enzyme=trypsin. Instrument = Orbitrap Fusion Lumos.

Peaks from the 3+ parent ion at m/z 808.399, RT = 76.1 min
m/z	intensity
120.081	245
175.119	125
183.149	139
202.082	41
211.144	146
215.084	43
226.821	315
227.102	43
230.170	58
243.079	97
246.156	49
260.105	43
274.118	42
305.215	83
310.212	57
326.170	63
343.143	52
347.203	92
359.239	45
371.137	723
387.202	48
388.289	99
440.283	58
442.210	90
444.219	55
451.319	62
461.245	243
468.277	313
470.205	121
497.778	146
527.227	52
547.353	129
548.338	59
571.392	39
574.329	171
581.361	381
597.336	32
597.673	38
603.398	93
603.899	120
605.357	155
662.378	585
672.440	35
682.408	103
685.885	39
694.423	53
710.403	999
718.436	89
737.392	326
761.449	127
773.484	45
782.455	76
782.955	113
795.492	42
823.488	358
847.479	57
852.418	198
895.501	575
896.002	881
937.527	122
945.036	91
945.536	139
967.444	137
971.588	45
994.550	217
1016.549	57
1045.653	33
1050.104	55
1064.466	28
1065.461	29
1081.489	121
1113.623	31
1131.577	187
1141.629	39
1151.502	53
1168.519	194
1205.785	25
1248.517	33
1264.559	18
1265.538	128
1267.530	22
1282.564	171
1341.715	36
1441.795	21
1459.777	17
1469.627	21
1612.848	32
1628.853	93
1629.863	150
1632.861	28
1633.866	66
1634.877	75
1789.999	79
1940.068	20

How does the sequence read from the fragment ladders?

Converting the precursor at m/z 808.399 (3+) to neutral mass gives 2422.175 Da.

Beginning at water plus a proton (19.018), read the y ions from the C-terminus:
y1 175.119: +156.101 = R
y2 246.156: +71.037 = A
y3 347.203: +101.047 = T
y4 461.245: +114.042 = N
y5 574.329: +113.084 = L/I
y6 737.392: +163.063 = Y
y7 852.418: +115.026 = D
y8 967.444: +115.026 = D
y9 1081.489: +114.045 = N
y10 1168.519: +87.030 = S
y11 1282.564: +114.045 = N
Spacing between the final y ion and MH+: 1140.62 = a gap of unknown composition

Start at 1.007 (a proton) and follow the b series from the N-terminus:
b1 468.277: +467.270 = Y with the terminal +304.21
b2 581.361: +113.084 = L/I
b3 710.403: +129.042 = E
b4 823.488: +113.085 = L/I
b5 937.527: +114.039 = N
b6 994.550: +57.023 = G
b7 1141.629: +147.079 = F

The peptide that matches is (+304.21)-YLEINGFNSNDDYINTAR, with a calculated mass of 2422.173 Da. Caveat: nothing in these steps tells L from I.

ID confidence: 0.99
Peak labels:
710.403  b3
581.361  b2
823.488  b4
737.392  y6
468.277  b1
120.081  imm. F
461.245  y4
994.550  b6
852.418  y7
1168.519  y10
1282.564  y11
574.329  y5
967.444  y8
1265.538  y11-17
175.119  y1
937.527  b5
1081.489  y9
682.408  a3
347.203  y3
305.215  intact tag
440.283  a1
444.219  y4-17
1151.502  y10-17
246.156  y2
795.492  a4
202.082  int. NS
1141.629  b7
1113.623  a7
1065.461  y9-17 M+1
1064.466  y9-17
1469.627  y13-17
1264.559  y11-18